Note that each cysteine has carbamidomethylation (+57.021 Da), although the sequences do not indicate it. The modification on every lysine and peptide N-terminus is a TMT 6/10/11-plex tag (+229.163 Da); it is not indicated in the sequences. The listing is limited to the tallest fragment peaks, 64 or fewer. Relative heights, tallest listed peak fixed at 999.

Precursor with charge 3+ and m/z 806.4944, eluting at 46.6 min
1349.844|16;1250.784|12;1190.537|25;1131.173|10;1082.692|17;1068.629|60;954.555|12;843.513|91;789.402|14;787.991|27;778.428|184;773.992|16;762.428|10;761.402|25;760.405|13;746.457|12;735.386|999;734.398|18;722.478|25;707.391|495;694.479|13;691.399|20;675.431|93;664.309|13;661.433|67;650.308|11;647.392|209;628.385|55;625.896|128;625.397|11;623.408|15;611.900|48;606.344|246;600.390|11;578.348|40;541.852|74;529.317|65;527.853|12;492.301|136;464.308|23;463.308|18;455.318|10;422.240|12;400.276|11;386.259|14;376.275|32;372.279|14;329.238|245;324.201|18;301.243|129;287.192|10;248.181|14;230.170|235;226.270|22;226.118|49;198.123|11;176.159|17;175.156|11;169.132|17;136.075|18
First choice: GLEVPKPAVPQPVPSSK
Reliability: 0.99
Lower-ranked matches: none in contention
Molecular formula: C103[13C]12H192N23[15N]3O29; Calculated monoisotopic mass: 2416.4662 Da; Precursor mass error: -2.0 ppm; Observed mass: 2416.461 Da; Order taken from the database: P5-K6, P7-A8, P10-Q11, P14-S15
Peak identities: {"230.170": "intact tag", "287.192": "b1", "324.201": "y4^2", "372.279": "a2", "376.275": "y1", "400.276": "b2", "422.240": "internal VPQP", "463.308": "y2", "529.317": "b3", "541.852": "b6^2", "600.390": "a4", "623.408": "internal PKPA", "625.896": "b8^2", "628.385": "b4", "647.392": "y4", "675.431": "b9^2", "722.478": "internal PKPAV", "746.457": "y5", "787.991": "b11^2", "843.513": "y6", "954.555": "y7-NH3", "1068.629": "y8", "1082.692": "b6", "1250.784": "b8", "1349.844": "b9"}

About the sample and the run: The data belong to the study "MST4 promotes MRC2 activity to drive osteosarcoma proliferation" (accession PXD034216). Sample from Homo sapiens. Proteolysis was carried out with trypsin. Acquired on Orbitrap Fusion with HCD.